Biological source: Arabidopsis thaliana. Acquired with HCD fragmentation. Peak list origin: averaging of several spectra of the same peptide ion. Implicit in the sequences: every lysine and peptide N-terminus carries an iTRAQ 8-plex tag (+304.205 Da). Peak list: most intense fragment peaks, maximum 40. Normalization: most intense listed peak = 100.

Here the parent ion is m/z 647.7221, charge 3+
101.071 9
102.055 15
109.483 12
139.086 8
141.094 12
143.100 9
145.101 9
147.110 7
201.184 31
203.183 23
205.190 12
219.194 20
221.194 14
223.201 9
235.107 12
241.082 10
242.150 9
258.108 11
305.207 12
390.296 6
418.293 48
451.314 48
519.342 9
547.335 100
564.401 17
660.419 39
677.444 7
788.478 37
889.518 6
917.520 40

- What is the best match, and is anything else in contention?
  LELQEVVDFLK - 99%

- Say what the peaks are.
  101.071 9 Imm-Q
102.055 15 Imm-E
109.483 12 ?
139.086 8 ?
141.094 12 ?
143.100 9 ?
145.101 9 ?
147.110 7 ?
201.184 31 ?
203.183 23 ?
205.190 12 ?
219.194 20 ?
221.194 14 ?
223.201 9 ?
235.107 12 ?
241.082 10 ?
242.150 9 internal LQ
258.108 11 internal QE
305.207 12 intact tag
390.296 6 a1+
418.293 48 b1+
451.314 48 y1+
519.342 9 a2+
547.335 100 b2+
564.401 17 y2+
660.419 39 b3+
677.444 7 ?
788.478 37 b4+
889.518 6 a5+
917.520 40 b5+